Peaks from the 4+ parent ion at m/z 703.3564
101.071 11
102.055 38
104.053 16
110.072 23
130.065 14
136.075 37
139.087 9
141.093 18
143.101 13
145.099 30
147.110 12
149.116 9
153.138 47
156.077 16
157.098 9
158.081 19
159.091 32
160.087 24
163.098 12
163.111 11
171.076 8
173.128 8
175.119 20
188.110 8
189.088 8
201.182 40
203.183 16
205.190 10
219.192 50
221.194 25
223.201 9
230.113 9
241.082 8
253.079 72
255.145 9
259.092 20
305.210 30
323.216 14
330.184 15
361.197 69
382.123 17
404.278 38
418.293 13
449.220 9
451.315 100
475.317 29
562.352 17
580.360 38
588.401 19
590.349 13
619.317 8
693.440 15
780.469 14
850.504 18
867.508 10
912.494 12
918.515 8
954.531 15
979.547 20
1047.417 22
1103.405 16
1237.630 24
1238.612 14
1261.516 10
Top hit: [iTRAQ8plex]-VALDFEEEMATSTQSSSLEK[iTRAQ8plex] [99%]
Theoretical neutral mass: 2809.4153 Da
Precursor mass error: -6.7 ppm
Backbone bonds with an ion: 12 of 19
Annotation:
101.071 11 immonium Q
102.055 38 immonium E
104.053 16 immonium M
110.072 23 unassigned
130.065 14 unassigned
136.075 37 unassigned
139.087 9 unassigned
141.093 18 unassigned
143.101 13 unassigned
145.099 30 unassigned
147.110 12 unassigned
149.116 9 unassigned
153.138 47 unassigned
156.077 16 unassigned
157.098 9 unassigned
158.081 19 unassigned
159.091 32 unassigned
160.087 24 unassigned
163.098 12 unassigned
163.111 11 unassigned
171.076 8 unassigned
173.128 8 unassigned
175.119 20 unassigned
188.110 8 unassigned
189.088 8 unassigned
201.182 40 unassigned
203.183 16 unassigned
205.190 10 unassigned
219.192 50 unassigned
221.194 25 unassigned
223.201 9 unassigned
230.113 9 unassigned
241.082 8 unassigned
253.079 72 unassigned
255.145 9 unassigned
259.092 20 unassigned
305.210 30 tag ion
323.216 14 unassigned
330.184 15 unassigned
361.197 69 unassigned
382.123 17 unassigned
404.278 38 b1
418.293 13 unassigned
449.220 9 unassigned
451.315 100 y1
475.317 29 b2
562.352 17 y2-H2O
580.360 38 y2
588.401 19 b3
590.349 13 unassigned
619.317 8 unassigned
693.440 15 y3
780.469 14 y4
850.504 18 b5
867.508 10 y5
912.494 12 unassigned
918.515 8 unassigned
954.531 15 y6
979.547 20 b6
1047.417 22 unassigned
1103.405 16 unassigned
1237.630 24 b8
1238.612 14 unassigned
1261.516 10 unassigned

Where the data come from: Derived from Penaeus vannamei. Conditions of this sample: material: hepatopancreas; treatment: white spot syndrome virus infection; time: 12 h post infection. Digest: trypsin. Instrument used: Q Exactive HF.